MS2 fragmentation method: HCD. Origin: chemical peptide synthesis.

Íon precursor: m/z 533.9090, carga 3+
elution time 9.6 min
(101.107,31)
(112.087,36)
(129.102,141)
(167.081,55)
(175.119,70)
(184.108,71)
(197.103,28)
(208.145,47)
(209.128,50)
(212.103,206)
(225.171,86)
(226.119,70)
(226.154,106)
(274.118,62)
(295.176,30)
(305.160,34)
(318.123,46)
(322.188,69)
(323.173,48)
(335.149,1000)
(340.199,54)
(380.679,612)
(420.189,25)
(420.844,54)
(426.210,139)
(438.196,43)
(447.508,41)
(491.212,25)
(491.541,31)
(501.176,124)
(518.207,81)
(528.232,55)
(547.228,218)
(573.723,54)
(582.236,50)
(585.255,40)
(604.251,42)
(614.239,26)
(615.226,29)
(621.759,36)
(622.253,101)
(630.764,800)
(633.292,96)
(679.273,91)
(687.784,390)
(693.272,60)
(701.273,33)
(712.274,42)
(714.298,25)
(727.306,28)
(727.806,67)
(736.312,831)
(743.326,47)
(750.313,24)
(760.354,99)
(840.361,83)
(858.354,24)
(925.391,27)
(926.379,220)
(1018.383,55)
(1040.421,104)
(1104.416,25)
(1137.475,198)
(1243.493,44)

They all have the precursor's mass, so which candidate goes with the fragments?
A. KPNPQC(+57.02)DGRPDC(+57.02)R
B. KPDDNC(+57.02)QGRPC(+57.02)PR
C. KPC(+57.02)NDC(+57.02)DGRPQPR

Answer: A, KPNPQC(+57.02)DGRPDC(+57.02)R. The counts of b and y ions that match are 16 for A, 5 for B and 4 for C.

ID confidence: very high
Peak identities: 175.12 = y1; 335.15 = y2; 547.23 = y4; 274.12 = y4^2+; 760.35 = y6; 380.68 = y6^2+; 438.20 = y7^2+; 518.21 = y8^2+; 582.24 = y9^2+; 630.76 = y10^2+; 420.84 = y10^3+; 687.78 = y11^2+; 736.31 = y12^2+; 491.21 = y12^3+; 226.15 = b2; 340.20 = b3; 840.36 = b7; 633.29 = b11^2+; 318.12 = y2-NH3; 743.33 = y6-NH3; 858.35 = y7-NH3; 1018.38 = y8-NH3; 573.72 = y9-NH3^2+; 1243.49 = y10-NH3; 621.76 = y10-H2O^2+; 622.25 = y10-NH3^2+; 679.27 = y11-NH3^2+; 727.31 = y12-H2O^2+; 727.81 = y12-NH3^2+; 208.15 = b2-H2O; 209.13 = b2-NH3; 322.19 = b3-H2O; 323.17 = b3-NH3; 101.11 = a1; 528.23 = precursor-NH3^3+; 184.11 = int(PN-CO); 212.10 = int(PN); 226.12 = int(PQ); 426.21 = int(DGRP); 501.18 = int(PQC(+57.02)D); 712.27 = int(PNPQC(+57.02)D); 714.30 = int(PQC(+57.02)DGR); 112.09 = Imm-R-NH3